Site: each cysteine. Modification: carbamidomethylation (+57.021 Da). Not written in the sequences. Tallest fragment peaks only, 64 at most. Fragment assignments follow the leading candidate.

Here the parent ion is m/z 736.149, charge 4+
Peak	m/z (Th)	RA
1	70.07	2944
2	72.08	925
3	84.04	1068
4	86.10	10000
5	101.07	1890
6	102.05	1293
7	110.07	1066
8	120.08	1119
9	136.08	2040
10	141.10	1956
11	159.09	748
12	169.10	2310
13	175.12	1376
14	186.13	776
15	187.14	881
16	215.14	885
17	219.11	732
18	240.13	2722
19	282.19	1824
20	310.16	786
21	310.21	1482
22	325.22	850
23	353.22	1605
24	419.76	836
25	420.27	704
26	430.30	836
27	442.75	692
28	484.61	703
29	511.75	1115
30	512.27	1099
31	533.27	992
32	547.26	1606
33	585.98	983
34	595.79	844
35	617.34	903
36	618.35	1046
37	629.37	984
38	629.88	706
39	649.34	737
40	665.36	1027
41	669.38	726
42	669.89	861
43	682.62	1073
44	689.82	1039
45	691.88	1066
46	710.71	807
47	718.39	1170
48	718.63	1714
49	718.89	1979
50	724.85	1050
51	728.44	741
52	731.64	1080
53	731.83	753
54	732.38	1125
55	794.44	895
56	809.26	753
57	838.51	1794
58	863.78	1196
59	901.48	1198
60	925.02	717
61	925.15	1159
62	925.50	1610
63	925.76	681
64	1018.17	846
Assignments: 175.12 (y1 +R); 838.51 (y7); 419.76 (y7^2+); 669.38 (y11^2+); 925.02 (y16^2+); 863.78 (y24^3+); 901.48 (y25^3+ +L); 925.15 (y26^3+ +A); 169.10 (b2 +AP); 240.13 (b3 +A); 353.22 (b4 +L); 141.10 (a2); 325.22 (a4); 731.64 (parent-18^4+); 219.11 (int. FA); 70.07 (Imm-P); 72.08 (Imm-V); 84.04 (Imm-E-18); 86.10 (Imm-L/I); 102.05 (Imm-E); 120.08 (Imm-F); 159.09 (Imm-W)
Plausible peptides:
#1 APALGGSFAGLEPMGLLWALEPEKPLVR and a sodium ion in place of a proton (+21.982 Da), position not fixed by the fragments [toss-up]
Observed mass: 2940.567 Da

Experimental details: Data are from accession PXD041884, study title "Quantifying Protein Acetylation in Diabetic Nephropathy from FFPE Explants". Species sampled: Homo sapiens. Conditions of this sample: material: kidney explant tissue (formalin-fixed paraffin-embedded); clinical group: non-diabetic control. The sample was digested using trypsin. These are CID spectra acquired on 6550 iFunnel Q-TOF LC/MS.